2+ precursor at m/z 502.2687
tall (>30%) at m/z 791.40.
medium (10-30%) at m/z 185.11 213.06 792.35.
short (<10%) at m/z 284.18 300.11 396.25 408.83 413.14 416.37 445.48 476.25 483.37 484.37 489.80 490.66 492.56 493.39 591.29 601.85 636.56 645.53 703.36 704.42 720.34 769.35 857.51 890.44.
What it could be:
- LVAEDESIK, probability 0.98
Calculated mass: 1002.5233 Da
Mass error: -0.5 ppm
Intensity explained: 82%
Bond coverage: 4 of 8
Taxon: Butyrivibrio fibrisolvens
Residues whose order the peaks leave open: D5-K9
Fragment matches:
- a2+, 185.11
- b2+, 213.06
- b3+, 284.18
- precursor-H2O++, 493.39
- y5+, 591.29
- y6-NH3+, 703.36
- y6-NH3+ iso1, 704.42
- y6+, 720.34
- y7+, 791.40
- y7+ iso1, 792.35
- y8+, 890.44

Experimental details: Conditions of this sample: medium: YCFA medium. The proteins underwent trypsin digestion. Fragmentation type: CID. MS2 resolution: low (0.5 m/z tolerance).